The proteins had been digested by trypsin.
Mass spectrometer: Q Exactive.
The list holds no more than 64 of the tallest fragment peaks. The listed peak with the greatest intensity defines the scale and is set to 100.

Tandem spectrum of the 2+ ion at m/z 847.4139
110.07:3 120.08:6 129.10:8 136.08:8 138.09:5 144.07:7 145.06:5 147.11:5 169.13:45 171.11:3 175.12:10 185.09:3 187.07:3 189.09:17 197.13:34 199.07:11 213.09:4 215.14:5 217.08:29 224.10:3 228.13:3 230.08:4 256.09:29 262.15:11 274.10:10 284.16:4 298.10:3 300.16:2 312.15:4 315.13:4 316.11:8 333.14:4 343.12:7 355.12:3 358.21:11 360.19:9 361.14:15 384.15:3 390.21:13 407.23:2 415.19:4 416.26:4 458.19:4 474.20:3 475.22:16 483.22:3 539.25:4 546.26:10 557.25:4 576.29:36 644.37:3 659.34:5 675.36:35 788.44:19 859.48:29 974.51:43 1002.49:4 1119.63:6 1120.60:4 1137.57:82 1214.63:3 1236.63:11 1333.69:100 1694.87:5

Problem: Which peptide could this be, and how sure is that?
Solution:
1. DTGSPVYN(+0.98)AIVWQSR (99%)

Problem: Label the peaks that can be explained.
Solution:
mz,ion
136.08,imm Y
145.06,internal GS
169.13,internal PV-CO
175.12,y1
185.09,internal SP
187.07,internal N(+0.98)A
189.09,a2
197.13,internal PV
199.07,b2-H2O
217.08,b2
256.09,b3-H2O
262.15,y2
274.10,b3
284.16,internal SPV
300.16,internal N(+0.98)AI
333.14,a4
343.12,b4-H2O
360.19,internal PVY
361.14,b4
390.21,y3
458.19,b5
475.22,internal PVYN(+0.98)
539.25,b6-H2O
546.26,internal PVYN(+0.98)A
557.25,b6
576.29,y4
659.34,internal PVYN(+0.98)AI
675.36,y5
788.44,y6
859.48,y7
974.51,y8
1137.57,y9
1236.63,y10
1333.69,y11

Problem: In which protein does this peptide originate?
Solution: Glycerol kinase (glpK, P18157), residues 91 to 105.

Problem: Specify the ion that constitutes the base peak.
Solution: m/z 1333.69 = y11; the last 11 residues (PVYNAIVWQSR), charge 1+.

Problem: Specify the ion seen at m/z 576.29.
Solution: What appears at m/z 576.29 is y4, namely the last 4 residues (WQSR), charge 1+.